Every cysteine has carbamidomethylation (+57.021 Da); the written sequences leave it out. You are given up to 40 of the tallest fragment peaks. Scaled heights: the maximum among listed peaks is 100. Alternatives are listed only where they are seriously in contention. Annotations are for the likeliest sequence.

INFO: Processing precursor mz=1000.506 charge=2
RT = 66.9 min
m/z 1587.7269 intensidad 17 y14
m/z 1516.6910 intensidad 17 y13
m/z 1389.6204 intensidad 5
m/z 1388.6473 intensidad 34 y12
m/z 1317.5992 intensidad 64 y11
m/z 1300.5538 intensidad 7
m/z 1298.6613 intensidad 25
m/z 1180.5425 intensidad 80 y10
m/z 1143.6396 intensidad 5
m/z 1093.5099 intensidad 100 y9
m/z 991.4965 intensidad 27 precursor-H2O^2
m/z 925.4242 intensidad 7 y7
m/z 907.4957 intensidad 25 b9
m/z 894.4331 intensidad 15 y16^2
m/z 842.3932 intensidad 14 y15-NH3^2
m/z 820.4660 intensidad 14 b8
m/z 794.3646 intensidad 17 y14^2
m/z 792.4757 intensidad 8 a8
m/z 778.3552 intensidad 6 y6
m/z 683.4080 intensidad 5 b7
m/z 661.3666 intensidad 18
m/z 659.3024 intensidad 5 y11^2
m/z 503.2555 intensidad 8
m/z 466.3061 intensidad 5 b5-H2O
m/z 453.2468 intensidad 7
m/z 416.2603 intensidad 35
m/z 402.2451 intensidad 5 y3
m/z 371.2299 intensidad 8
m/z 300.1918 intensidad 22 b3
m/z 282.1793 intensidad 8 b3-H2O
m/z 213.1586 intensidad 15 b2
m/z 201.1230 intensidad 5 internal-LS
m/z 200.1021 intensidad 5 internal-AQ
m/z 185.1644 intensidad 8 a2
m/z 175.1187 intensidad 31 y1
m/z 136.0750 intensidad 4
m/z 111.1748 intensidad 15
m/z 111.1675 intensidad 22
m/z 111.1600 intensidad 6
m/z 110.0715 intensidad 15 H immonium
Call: VLSIAQAHSPAFSCEQVR
Conf.: secure
Other possibilities: none in contention
Elemental formula: C86H138N26O27S | Explained intensity: 78% | Bonds covered: 12 of 17 | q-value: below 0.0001 | From protein: Monocyte differentiation antigen CD14 (CD14, P08571) | Residues: 174-191 | Species: Homo sapiens | Residues the ladder does not order: V1-L2, P10-A11, S13-E15, Q16-V17

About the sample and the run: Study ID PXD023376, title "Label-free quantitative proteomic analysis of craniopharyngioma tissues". Sample species: Homo sapiens. The sample: material: tumor tissue; clinical group: papillary craniopharyngioma. Proteins were subjected to digestion with trypsin. The peptide ions were fragmented by HCD; the mass spectrometer was Q Exactive Plus.